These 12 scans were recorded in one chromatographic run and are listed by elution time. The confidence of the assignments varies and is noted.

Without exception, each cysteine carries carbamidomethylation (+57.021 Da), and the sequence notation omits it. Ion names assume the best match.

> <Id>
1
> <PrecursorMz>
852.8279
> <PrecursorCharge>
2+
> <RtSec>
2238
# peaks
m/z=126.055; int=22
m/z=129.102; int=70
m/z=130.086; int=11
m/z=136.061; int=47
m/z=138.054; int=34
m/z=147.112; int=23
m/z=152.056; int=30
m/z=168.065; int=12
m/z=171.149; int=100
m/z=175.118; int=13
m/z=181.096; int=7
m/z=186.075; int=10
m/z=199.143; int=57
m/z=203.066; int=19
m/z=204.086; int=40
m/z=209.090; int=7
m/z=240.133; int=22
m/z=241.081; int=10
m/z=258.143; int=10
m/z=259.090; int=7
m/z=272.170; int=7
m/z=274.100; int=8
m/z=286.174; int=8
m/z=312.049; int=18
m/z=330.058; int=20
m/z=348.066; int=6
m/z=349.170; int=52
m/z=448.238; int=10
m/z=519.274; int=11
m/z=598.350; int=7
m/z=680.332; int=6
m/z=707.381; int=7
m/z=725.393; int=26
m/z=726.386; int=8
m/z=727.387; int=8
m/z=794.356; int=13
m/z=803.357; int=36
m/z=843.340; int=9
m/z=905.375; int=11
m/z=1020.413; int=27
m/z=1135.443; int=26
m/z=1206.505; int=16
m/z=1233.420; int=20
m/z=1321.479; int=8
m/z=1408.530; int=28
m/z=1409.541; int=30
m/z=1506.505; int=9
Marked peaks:
y1: 147.11
y3: 349.17
y4: 448.24
y5: 519.27
y11: 1233.42
y14: 1506.51
b2: 199.14
b3: 286.17
y1-18: 129.10
y1-17: 130.09
y9-98: 905.38
y10-98: 1020.41
y14-98: 1408.53
a2: 171.15
int. SD: 203.07
int. AVS-18: 240.13
int. AVS: 258.14
int. SDA: 274.10
y14-98 iso1: 1409.54
Candidate sequences:
- VVSDADDS(ph)DSDAVSDK - 55%
- VVSDADDSDS(ph)DAVSDK - 40%
Too few site-determining ions to place the modification firmly.

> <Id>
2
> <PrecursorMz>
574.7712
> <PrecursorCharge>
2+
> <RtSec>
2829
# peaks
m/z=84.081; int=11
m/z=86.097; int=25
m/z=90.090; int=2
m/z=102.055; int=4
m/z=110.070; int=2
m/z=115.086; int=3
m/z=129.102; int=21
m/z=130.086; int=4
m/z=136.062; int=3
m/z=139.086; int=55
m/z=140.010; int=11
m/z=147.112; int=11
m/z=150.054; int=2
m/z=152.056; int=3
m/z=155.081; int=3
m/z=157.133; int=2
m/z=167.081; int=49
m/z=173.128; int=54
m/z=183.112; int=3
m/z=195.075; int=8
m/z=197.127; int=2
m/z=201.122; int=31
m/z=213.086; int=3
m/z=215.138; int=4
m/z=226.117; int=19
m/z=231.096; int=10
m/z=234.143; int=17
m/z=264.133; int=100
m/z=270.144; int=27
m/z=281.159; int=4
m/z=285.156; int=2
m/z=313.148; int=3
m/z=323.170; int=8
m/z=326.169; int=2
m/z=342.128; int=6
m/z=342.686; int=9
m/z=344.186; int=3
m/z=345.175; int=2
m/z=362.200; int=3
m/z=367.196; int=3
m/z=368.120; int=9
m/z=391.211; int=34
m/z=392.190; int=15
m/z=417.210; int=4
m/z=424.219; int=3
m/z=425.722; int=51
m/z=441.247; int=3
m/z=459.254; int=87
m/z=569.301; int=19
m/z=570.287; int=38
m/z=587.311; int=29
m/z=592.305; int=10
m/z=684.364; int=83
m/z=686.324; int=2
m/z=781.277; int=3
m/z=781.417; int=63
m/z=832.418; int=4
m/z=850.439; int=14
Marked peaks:
y1: 147.11
y2: 234.14
y3: 362.20
y4: 459.25
y5: 587.31
y6: 684.36
y6^2: 342.69
y7: 781.42
y7^2: 391.21
b2: 201.12
b3: 368.12
y1-18: 129.10
y1-17: 130.09
y3-17: 345.18
y4-18: 441.25
y5-18: 569.30
y5-17: 570.29
y5-18^2: 285.16
y8-98: 850.44
y8-98^2: 425.72
b2-18: 183.11
b3-98: 270.14
b4-98: 367.20
b6-98: 592.31
a2: 173.13
int. PQ: 226.12
int. PQS: 313.15
int. PPQ: 323.17
immonium K-17: 84.08
immonium L/I: 86.10
Candidate sequences:
- SLS(ph)PPQPQSK - 99%
Error: +0.3 ppm; Explained intensity: 69%

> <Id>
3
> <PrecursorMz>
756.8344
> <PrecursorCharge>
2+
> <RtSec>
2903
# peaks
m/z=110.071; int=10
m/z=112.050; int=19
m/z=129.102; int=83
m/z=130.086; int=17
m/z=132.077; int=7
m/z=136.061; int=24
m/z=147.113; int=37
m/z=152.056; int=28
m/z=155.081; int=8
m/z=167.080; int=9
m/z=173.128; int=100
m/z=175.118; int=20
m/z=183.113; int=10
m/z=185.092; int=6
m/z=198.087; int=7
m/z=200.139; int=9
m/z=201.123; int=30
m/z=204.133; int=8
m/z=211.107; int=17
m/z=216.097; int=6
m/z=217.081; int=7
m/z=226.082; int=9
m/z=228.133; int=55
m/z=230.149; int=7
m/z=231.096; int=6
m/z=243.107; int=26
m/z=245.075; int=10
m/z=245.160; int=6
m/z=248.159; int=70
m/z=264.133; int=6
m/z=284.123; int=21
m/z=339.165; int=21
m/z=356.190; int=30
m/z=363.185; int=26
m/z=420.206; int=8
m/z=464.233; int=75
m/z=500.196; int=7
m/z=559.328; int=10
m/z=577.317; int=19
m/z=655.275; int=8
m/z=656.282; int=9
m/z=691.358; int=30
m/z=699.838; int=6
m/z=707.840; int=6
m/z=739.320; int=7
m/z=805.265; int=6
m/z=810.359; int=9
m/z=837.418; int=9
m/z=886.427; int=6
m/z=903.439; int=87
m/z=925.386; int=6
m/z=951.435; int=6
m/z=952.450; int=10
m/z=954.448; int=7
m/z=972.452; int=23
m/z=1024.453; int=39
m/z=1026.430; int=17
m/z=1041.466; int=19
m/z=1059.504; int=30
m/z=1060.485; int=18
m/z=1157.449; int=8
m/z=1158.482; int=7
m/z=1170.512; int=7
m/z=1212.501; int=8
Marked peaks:
y1: 147.11
y2: 248.16
y3: 363.19
y4: 464.23
y5: 577.32
y6: 691.36
y8: 903.44
b2: 228.13
b3: 356.19
y1-18: 129.10
y1-17: 130.09
y2-18: 230.15
y9-98: 972.45
b2-17: 211.11
b3-17: 339.17
b7-17: 805.27
a2: 200.14
prec-98^2: 707.84
int. QS-18: 198.09
int. QS: 216.10
int. TD: 217.08
int. NQ: 243.11
int. PDNITD: 656.28
Candidate sequences:
- LNQSS(ph)PDNITDTK - 90%
- LNQS(ph)SPDNITDTK - 10%
Too few site-determining ions to place the modification firmly.
Error: +2.5 ppm; Explained intensity: 53%

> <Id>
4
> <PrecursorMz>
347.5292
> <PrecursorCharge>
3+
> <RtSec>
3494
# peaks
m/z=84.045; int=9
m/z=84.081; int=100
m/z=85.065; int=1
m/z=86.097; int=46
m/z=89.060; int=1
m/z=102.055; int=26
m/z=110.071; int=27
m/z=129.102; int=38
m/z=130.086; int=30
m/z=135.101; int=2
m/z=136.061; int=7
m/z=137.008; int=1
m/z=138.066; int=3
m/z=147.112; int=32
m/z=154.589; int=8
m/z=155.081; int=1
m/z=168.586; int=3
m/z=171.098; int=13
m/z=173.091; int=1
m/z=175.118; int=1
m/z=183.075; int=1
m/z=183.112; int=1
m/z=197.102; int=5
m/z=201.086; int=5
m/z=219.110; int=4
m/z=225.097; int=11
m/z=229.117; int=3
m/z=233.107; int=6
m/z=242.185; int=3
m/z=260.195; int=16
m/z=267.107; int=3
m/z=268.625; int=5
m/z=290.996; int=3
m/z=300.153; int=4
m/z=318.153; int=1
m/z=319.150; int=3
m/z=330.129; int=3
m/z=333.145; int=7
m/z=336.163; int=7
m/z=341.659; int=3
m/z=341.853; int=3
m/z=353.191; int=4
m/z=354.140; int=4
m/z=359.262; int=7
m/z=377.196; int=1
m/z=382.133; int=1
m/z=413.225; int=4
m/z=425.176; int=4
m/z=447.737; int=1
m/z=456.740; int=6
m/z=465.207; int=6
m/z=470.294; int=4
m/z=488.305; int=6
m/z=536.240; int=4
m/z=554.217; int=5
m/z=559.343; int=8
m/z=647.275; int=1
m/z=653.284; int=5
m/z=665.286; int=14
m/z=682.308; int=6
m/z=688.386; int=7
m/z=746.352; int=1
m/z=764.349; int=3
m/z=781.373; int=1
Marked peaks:
y1: 147.11
y2: 260.20
y3: 359.26
y4: 488.31
y5: 559.34
y6: 688.39
y7^2: 413.23
y8^2: 456.74
b3: 353.19
b6: 682.31
b6^2: 341.66
b7: 781.37
b8^2: 447.74
y1-18: 129.10
y1-17: 130.09
y2-18: 242.19
y4-18: 470.29
b3-17: 336.16
b3-17^2: 168.59
b4-17: 465.21
b4-17^2: 233.11
b5-17: 536.24
b5-17^2: 268.63
b6-17: 665.29
b6-17^2: 333.15
b7-17: 764.35
prec-17^3: 341.85
int. EA-28: 173.09
int. EA-18: 183.08
int. SH-28: 197.10
int. EA: 201.09
int. SH: 225.10
int. EV: 229.12
int. HE: 267.11
int. AEV: 300.15
int. EAE: 330.13
int. SHE: 354.14
int. SHEA: 425.18
immonium E-18: 84.05
immonium K-17: 84.08
immonium L/I: 86.10
immonium E: 102.06
immonium H: 110.07
Candidate sequences:
- KSHEAEVLK - 99%
Error: -0.4 ppm; Explained intensity: 88%

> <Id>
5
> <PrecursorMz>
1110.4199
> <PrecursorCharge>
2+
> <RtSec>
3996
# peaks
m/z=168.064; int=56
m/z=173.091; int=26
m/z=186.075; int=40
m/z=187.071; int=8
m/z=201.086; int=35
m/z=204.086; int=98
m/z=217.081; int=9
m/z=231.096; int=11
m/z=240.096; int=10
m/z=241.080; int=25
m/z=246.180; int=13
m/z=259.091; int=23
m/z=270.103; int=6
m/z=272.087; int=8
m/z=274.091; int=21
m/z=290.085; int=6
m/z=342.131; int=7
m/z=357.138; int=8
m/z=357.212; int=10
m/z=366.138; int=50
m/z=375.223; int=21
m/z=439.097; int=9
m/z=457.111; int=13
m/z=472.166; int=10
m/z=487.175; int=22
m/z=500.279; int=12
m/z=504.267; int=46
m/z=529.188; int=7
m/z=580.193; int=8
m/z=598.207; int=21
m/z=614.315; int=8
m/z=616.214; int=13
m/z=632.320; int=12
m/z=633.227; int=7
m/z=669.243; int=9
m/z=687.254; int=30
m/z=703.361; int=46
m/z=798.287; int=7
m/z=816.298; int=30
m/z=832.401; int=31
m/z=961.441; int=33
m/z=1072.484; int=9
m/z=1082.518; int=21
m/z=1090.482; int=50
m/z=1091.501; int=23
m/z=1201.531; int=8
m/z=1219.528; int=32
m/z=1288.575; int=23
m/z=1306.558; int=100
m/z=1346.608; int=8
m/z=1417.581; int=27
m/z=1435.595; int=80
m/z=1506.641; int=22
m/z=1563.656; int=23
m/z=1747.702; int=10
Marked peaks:
y2: 246.18
y3: 375.22
y4: 504.27
y5: 632.32
y6: 703.36
y7: 832.40
y8: 961.44
y9: 1090.48
y10: 1219.53
y11: 1306.56
y12: 1435.60
y13: 1506.64
y14: 1563.66
b2: 201.09
y3-18: 357.21
y5-18: 614.32
y9-18: 1072.48
y10-18: 1201.53
y12-18: 1417.58
y16-18: 1747.70
b3-98: 270.10
b4-98: 357.14
b5-98: 472.17
b7-98: 616.21
b8-98: 687.25
b9-98: 816.30
a2: 173.09
int. ES: 217.08
int. EE-28: 231.10
int. EE-18: 241.08
int. EE: 259.09
Candidate sequences:
- AES(ph)SDSGAESEEEEAQEEVK - 35%
- AESS(ph)DSGAESEEEEAQEEVK - 35%
- AESSDS(ph)GAESEEEEAQEEVK - 25%
Too few site-determining ions to place the modification firmly.

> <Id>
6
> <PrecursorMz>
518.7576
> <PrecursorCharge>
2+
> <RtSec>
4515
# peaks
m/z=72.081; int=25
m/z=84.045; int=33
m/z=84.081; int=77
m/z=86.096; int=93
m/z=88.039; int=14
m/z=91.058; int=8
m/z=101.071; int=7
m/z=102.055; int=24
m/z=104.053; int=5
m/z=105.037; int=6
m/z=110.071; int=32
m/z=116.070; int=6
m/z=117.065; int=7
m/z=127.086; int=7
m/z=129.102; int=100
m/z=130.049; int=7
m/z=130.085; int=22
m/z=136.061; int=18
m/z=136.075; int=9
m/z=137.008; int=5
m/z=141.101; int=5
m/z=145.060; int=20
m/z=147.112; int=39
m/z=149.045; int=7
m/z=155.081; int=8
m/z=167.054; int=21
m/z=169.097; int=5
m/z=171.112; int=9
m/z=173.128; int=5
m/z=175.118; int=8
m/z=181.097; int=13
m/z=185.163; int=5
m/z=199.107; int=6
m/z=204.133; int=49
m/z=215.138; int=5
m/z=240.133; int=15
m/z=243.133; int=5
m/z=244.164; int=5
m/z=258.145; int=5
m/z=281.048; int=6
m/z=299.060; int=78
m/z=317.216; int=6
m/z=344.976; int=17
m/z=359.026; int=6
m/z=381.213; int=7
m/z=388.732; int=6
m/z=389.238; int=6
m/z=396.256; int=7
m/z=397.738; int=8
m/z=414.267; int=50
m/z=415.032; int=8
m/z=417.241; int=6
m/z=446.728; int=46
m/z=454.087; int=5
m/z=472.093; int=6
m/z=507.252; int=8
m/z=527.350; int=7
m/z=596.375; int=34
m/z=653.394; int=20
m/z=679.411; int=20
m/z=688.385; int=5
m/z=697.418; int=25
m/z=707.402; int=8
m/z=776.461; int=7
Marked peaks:
y1: 147.11
y2: 204.13
y3: 317.22
y4: 414.27
y5: 527.35
y8^2: 446.73
b2: 145.06
y1-18: 129.10
y1-17: 130.09
y4-18: 396.26
y6-98: 596.38
y7-98: 697.42
y8-98^2: 397.74
a2: 117.07
immonium K-17: 84.08
immonium L/I: 86.10
Candidate sequences:
- SGPTS(ph)LPLGK - 95%
- SGPT(ph)SLPLGK - 5%
Too few site-determining ions to place the modification firmly.
Error: +0.5 ppm; Explained intensity: 52%

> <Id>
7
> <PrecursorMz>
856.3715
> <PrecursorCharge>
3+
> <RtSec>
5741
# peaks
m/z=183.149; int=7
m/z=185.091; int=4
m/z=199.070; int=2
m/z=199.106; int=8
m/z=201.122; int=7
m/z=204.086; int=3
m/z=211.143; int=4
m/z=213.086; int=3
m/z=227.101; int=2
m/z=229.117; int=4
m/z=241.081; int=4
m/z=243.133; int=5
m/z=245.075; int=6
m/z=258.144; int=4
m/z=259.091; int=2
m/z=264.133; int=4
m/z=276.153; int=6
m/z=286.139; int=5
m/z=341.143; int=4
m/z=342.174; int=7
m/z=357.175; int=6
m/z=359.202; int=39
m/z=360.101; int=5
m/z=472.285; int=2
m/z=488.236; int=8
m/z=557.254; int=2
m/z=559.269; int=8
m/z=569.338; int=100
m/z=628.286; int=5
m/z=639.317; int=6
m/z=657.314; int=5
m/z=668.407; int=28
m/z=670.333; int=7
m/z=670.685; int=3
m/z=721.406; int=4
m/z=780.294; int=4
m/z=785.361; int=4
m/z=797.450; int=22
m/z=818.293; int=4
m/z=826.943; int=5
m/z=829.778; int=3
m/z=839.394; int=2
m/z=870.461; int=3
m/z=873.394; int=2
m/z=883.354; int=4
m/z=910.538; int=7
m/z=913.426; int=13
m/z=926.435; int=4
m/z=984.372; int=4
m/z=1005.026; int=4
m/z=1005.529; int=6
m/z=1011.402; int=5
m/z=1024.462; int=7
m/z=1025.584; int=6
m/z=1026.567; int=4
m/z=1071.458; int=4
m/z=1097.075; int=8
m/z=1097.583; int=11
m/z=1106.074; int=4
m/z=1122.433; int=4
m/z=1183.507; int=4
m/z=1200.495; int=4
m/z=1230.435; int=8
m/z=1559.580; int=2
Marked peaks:
y3: 359.20
y4: 472.29
y5: 569.34
y6: 668.41
y7: 797.45
y8: 910.54
b3: 286.14
b4: 357.18
b7: 657.31
b9: 873.39
y3-17: 342.17
b11-98: 1071.46
b12-98: 1200.50
b15-98: 1559.58
b15-98^2: 780.29
a3: 258.14
int. PI-28: 183.15
int. PS: 185.09
int. DL-28: 201.12
int. PI: 211.14
int. DL: 229.12
int. EE-18: 241.08
int. LE: 243.13
int. ED: 245.08
int. EE: 259.09
int. DED: 360.10
Candidate sequences:
- VADAKGDSES(ph)EEDEDLEVPIPSR - 90%
- VADAKGDS(ph)ESEEDEDLEVPIPSR - 5%
Too few site-determining ions to place the modification firmly.
Error: -1.3 ppm; Explained intensity: 60%

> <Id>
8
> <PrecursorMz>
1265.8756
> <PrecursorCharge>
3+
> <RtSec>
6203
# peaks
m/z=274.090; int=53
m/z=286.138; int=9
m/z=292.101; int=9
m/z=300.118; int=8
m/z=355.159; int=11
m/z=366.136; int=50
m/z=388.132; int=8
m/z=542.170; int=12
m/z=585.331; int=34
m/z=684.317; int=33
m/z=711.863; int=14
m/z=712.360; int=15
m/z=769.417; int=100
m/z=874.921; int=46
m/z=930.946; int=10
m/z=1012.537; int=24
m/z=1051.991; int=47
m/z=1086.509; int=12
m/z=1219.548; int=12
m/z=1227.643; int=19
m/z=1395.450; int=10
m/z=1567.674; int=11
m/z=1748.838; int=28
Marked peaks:
y5: 585.33
y7: 769.42
y10: 1012.54
y12: 1227.64
y17: 1748.84
y17^2: 874.92
y20^2: 1051.99
b3: 286.14
y21-98^2: 1086.51
b4-18: 355.16
Candidate sequences:
- VADSSSFDEDSSDALS(ph)PEQPASHESQGSVPSPLEAR - 45%
- none of these - 55%

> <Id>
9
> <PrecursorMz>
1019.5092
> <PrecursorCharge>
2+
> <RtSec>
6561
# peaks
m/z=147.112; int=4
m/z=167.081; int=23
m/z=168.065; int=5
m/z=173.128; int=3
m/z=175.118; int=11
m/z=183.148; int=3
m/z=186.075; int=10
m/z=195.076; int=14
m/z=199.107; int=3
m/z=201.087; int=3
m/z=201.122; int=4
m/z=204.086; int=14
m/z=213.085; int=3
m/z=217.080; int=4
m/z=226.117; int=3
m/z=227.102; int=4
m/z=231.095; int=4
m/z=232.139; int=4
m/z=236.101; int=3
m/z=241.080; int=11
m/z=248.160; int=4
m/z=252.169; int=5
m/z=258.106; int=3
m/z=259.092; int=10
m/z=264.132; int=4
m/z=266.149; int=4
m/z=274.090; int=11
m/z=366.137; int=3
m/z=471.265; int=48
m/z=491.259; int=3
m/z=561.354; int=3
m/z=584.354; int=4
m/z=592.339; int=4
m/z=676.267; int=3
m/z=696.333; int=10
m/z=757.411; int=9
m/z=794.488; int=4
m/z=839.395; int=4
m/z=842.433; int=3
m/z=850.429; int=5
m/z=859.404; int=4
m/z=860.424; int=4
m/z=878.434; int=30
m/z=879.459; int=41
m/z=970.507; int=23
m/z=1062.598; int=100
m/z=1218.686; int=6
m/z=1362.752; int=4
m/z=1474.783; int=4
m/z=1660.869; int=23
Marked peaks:
y1: 175.12
y2: 232.14
y5: 471.27
y6: 584.35
y8: 794.49
y12: 1062.60
y14: 1218.69
y16: 1362.75
y20: 1660.87
y21^2: 879.46
b7: 676.27
b6-98: 491.26
b11-98: 878.43
prec-98^2: 970.51
Candidate sequences:
- LS(ph)PPGGSGSGVPGGGPLLPAAGR - 98%
Error: -0.3 ppm; Explained intensity: 59%

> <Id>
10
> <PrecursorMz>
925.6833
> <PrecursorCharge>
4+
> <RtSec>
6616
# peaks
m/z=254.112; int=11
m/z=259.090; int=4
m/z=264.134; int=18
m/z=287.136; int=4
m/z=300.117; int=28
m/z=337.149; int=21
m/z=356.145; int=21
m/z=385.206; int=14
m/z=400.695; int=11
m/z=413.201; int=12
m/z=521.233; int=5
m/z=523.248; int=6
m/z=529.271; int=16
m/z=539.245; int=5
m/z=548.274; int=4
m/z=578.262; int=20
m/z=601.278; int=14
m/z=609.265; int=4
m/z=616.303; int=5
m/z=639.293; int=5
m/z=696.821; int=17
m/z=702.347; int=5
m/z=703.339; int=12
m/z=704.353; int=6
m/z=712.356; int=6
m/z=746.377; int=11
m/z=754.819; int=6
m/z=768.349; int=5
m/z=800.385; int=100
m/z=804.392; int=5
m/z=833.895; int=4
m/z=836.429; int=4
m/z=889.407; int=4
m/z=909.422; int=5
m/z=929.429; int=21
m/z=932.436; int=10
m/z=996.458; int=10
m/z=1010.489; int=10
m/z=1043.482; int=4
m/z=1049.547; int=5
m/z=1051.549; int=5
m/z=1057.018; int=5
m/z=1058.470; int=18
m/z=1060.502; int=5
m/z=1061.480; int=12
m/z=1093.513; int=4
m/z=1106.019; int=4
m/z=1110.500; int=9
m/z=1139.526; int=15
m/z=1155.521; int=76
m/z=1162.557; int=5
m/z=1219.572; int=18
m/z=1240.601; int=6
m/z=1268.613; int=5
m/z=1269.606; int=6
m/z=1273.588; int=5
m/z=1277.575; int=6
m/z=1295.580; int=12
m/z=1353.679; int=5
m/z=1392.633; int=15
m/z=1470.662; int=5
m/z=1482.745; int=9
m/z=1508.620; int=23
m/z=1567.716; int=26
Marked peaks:
y4: 529.27
y5: 616.30
y6: 703.34
y7: 800.39
y7^2: 400.70
y8: 929.43
y9: 1058.47
y10: 1155.52
y10^2: 578.26
y11: 1268.61
y13: 1470.66
y14: 1567.72
y16^2: 909.42
y23^2: 1269.61
b5: 539.25
b8: 804.39
b9: 932.44
b10: 1061.48
b11: 1162.56
b12: 1219.57
y2-17: 287.14
b3-18: 337.15
b5-18: 521.23
b10-18: 1043.48
int. EE: 259.09
int. PSD: 300.12
int. PEE: 356.15
int. PSDL: 413.20
int. PPAQE: 523.25
int. PSDLPE: 639.29
Candidate sequences:
- EPQPSPPAQETGYSTLAQSYPSDLPEEPSSPQER - 99%
Error: +4.9 ppm; Explained intensity: 63%

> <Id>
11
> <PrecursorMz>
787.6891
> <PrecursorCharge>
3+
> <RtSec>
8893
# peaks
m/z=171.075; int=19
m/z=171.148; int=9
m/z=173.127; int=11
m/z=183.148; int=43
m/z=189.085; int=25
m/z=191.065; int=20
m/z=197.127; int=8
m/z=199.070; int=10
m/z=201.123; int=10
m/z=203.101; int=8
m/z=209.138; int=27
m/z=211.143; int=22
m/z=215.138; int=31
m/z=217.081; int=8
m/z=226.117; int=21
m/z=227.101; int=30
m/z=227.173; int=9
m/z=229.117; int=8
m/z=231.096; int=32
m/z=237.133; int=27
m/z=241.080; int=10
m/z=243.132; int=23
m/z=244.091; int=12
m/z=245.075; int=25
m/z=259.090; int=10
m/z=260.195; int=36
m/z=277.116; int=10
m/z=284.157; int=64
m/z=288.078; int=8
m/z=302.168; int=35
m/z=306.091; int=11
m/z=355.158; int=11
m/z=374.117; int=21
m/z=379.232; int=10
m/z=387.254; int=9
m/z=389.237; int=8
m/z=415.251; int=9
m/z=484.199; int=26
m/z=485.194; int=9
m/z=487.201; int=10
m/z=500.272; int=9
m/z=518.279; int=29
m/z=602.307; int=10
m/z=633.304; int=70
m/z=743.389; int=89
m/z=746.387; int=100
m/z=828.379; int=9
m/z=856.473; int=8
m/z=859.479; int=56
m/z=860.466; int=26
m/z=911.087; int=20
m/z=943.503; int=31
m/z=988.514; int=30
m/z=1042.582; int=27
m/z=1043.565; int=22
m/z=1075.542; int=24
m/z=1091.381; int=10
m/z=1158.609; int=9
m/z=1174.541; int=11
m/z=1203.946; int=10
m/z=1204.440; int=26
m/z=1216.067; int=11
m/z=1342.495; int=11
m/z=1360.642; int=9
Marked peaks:
y2: 260.20
y3: 389.24
y4: 518.28
y5: 633.30
y6: 746.39
y8: 988.51
y9: 1075.54
b2: 189.09
b3: 302.17
b4: 415.25
y4-18: 500.27
y12-98: 1360.64
b2-18: 171.08
b3-18: 284.16
a4: 387.25
int. EED: 374.12
int. LDEE: 487.20
Candidate sequences:
- TSLITEEEDS(ph)TSEILDEELK - 70%
- TSLITEEEDST(ph)SEILDEELK - 20%
- TSLIT(ph)EEEDSTSEILDEELK - 10%
Too few site-determining ions to place the modification firmly.

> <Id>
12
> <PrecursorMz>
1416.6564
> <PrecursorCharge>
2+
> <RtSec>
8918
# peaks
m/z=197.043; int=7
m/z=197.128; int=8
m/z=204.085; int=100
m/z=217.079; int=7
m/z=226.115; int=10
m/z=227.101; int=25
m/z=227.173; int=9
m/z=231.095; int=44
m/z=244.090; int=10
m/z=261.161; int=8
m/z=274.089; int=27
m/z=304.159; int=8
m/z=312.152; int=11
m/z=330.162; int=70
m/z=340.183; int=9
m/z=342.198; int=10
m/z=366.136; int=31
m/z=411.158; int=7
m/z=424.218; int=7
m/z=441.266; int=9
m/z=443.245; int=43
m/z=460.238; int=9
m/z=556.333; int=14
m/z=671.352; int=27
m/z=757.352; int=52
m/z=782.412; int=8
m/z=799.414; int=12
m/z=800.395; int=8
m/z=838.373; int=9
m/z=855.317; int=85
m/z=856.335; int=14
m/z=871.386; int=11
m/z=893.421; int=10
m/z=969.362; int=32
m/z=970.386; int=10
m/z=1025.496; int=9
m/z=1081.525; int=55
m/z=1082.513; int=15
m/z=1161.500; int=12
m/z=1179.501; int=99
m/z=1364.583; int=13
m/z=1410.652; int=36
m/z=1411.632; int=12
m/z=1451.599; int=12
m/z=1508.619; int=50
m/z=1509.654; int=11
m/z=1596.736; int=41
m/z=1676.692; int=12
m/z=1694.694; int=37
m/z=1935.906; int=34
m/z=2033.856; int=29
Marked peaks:
y4: 460.24
y7: 855.32
y8: 969.36
y10: 1179.50
y12: 1364.58
y13: 1451.60
y14: 1508.62
y15: 1694.69
y18: 2033.86
b2: 231.10
b3: 330.16
b4: 443.25
b5: 556.33
b6: 671.35
b7: 799.41
b9: 1025.50
y7-98: 757.35
y8-98: 871.39
y10-98: 1081.53
y10-18: 1161.50
y14-98: 1410.65
y15-98: 1596.74
y15-18: 1676.69
y18-98: 1935.91
b3-18: 312.15
int. ES: 217.08
int. QP: 226.12
int. PE: 227.10
int. LL: 227.17
int. DQ: 244.09
int. PEI: 340.18
int. EVL: 342.20
int. VLLD: 441.27
Candidate sequences:
- TEVLLDQPEIWGSGQPINPS(ph)MESPK - 80%
- TEVLLDQPEIWGSGQPINPSMES(ph)PK - 15%
Too few site-determining ions to place the modification firmly.

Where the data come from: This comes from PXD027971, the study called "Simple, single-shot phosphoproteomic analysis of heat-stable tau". The study covers Macaca mulatta and Rattus norvegicus. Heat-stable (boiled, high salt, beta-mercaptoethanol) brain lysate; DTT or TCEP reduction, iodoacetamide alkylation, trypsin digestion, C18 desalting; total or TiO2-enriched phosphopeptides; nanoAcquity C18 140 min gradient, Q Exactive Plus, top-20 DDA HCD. Recorded for this sample: material: dorsolateral prefrontal cortex; time: 19.5 years of age; age group: aged, low tau phosphorylation; extract: heat-stable fraction, TiO2 phosphopeptide enrichment. Proteins were digested with trypsin.